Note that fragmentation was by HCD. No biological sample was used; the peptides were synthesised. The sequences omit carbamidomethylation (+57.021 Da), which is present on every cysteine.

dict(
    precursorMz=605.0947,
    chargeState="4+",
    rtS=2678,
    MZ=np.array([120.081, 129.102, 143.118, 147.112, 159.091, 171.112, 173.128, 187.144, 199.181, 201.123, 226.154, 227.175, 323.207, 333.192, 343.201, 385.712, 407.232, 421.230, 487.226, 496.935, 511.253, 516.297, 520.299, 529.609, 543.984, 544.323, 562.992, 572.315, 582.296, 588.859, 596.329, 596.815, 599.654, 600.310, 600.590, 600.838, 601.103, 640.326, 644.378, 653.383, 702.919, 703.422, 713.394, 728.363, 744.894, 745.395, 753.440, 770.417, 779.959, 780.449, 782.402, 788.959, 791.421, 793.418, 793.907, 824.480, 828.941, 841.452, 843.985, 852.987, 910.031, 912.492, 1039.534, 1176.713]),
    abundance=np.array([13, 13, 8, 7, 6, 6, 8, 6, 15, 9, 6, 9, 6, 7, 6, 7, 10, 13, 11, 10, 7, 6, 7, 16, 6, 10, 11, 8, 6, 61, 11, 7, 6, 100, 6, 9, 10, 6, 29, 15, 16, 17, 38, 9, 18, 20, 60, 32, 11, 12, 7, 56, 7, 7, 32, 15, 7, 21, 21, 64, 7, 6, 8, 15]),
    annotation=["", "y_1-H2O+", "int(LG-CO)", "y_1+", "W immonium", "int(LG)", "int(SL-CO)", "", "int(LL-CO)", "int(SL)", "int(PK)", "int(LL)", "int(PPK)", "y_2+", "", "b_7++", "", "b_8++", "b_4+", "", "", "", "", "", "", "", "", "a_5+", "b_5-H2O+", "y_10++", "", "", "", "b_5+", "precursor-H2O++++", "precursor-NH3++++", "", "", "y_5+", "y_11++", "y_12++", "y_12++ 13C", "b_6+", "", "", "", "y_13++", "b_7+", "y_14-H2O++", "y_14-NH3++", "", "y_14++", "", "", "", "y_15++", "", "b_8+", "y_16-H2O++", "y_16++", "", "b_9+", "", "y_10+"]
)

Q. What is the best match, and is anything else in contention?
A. NRESLLGAATVEPPKPIPLTWK
Probability correct: 99%

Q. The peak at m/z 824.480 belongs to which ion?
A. That's y_15++ at m/z 824.480, in other words the last 15 residues (AATVEPPKPIPLTWK), charge 2+.